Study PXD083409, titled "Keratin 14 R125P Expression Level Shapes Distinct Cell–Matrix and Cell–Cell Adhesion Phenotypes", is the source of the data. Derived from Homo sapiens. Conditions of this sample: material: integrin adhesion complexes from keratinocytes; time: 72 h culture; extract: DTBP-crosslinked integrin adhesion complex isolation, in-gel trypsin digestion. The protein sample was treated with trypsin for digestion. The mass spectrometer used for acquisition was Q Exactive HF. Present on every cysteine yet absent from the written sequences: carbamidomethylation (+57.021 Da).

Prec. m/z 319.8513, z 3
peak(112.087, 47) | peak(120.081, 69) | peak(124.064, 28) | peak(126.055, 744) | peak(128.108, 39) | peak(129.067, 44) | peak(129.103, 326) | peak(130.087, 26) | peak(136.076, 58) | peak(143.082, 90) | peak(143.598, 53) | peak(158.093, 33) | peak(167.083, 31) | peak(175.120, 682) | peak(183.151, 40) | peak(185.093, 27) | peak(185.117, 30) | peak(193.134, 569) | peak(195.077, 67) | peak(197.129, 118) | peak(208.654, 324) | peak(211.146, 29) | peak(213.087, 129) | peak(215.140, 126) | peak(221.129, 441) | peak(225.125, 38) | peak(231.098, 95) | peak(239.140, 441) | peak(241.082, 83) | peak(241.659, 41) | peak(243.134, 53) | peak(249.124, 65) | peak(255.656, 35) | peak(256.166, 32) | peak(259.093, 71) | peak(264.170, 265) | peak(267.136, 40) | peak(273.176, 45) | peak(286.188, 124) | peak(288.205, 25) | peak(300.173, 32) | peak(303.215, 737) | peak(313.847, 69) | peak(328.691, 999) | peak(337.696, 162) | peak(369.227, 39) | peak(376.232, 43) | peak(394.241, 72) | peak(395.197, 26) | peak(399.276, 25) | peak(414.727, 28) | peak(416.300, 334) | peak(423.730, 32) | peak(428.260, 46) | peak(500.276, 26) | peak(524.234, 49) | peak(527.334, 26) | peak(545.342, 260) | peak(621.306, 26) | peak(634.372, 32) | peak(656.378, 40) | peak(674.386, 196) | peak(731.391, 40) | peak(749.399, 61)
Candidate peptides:
- [+42.0106]-QLEEIKR | 80%
Observed mass: 956.532 Da
Annotated peaks: 175.120 = y1, 303.215 = y2, 416.300 = y3, 208.654 = y3^2+, 545.342 = y4, 273.176 = y4^2+, 674.386 = y5, 337.696 = y5^2+, 394.241 = y6^2+, 158.093 = y1-NH3, 286.188 = y2-NH3, 143.598 = y2-NH3^2+, 399.276 = y3-NH3, 527.334 = y4-H2O, 264.170 = y4-H2O^2+, 656.378 = y5-H2O, 328.691 = y5-H2O^2+, 267.136 = b2-NH3, 395.197 = b3-H2O, 524.234 = b4-H2O, 143.082 = a1, 256.166 = a2, 313.847 = precursor-H2O^3+, 215.140 = int. LE-CO, 225.125 = int. LE-H2O, 231.098 = int. EE-CO, 241.082 = int. EE-H2O, 243.134 = int. LE, 259.093 = int. EE, 500.276 = int. EEIK, 112.087 = imm. R-NH3